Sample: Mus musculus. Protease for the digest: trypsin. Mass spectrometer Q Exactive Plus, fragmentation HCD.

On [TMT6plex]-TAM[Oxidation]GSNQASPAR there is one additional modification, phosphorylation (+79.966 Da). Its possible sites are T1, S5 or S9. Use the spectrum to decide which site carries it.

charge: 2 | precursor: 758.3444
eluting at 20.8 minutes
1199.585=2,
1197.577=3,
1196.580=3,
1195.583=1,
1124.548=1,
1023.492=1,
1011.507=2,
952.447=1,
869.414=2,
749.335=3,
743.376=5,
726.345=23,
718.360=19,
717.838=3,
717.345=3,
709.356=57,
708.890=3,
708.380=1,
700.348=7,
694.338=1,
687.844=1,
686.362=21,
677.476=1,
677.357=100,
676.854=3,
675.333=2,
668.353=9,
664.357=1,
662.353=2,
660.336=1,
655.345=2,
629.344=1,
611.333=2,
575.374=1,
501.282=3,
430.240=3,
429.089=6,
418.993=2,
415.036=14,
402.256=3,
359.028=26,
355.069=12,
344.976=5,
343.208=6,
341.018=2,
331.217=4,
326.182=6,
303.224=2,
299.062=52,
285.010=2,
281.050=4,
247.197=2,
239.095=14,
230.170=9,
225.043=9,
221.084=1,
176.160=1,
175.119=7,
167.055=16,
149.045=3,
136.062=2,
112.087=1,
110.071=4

The assignment to S5 agrees with b1+ at 331.217 and b2+ at 402.256, while the assignment to T1 does not. Supporting ion data: y4+ at 430.240, y5+ at 501.282 and y7+ at 743.376. Fit: S5, not S9. The residue carrying it is S5: [TMT6plex]-TAM[Oxidation]GS[Phospho]NQASPAR.

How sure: high, 99%
Annotation:
ion	m/z
precursor-H3PO4++	709.356
y7-NH3+	726.345
whole tag	230.170
y1+	175.119
y3-NH3+	326.182
y3+	343.208
y7+	743.376
b1+	331.217
precursor-H2O++	749.335
y4+	430.240
b2+	402.256
y5+	501.282
b5-H3PO4+	675.333
y6-H2O+	611.333
y9-H3PO4+	869.414
a1+	303.224
y6+	629.344
immonium R-NH3	112.087